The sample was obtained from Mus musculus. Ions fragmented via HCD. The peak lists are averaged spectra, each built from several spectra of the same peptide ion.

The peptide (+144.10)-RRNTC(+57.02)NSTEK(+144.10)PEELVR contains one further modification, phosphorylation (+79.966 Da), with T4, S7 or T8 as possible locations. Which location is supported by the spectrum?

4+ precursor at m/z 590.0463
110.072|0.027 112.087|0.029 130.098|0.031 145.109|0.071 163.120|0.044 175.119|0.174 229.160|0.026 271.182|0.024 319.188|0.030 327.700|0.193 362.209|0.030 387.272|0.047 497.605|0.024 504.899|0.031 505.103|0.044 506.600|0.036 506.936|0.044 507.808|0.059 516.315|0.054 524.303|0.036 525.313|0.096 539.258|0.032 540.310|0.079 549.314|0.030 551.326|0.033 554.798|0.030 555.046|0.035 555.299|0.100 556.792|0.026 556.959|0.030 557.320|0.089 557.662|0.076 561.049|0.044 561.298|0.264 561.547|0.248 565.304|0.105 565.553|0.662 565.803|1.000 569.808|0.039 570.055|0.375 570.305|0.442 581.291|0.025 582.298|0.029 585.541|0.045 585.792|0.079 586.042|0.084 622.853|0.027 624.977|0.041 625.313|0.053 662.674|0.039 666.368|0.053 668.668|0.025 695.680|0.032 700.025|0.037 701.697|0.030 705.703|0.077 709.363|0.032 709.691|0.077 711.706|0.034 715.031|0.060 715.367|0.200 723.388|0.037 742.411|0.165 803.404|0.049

The ion evidence from y10++ at 666.368, y11++ at 723.388 and y12++ at 803.404 matches a modified T4 and not a modification on S7. Modification at T4 explains y10++ at 666.368, y11++ at 723.388 and y12++ at 803.404; modification at T8 does not. T4 is the site: (+144.10)-RRNT(+79.97)C(+57.02)NSTEK(+144.10)PEELVR.

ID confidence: 0.95
Peak annotations: {"R-NH3 immonium": 112.087, "tag ion": 145.109, "y1": 175.119, "b2++": 229.160, "b4-H3PO4++": 327.700, "y3": 387.272, "y7++": 507.808, "y4": 516.315, "b10+++": 539.258, "prec-H3PO4++++": 565.553, "prec-H3PO4++++ 13C": 565.803, "prec-H2O++++": 585.541, "prec-NH3++++": 585.792, "prec-NH3++++ 13C": 586.042, "y9++": 622.853, "y10++": 666.368, "y11++": 723.388, "y6": 742.411, "y12++": 803.404}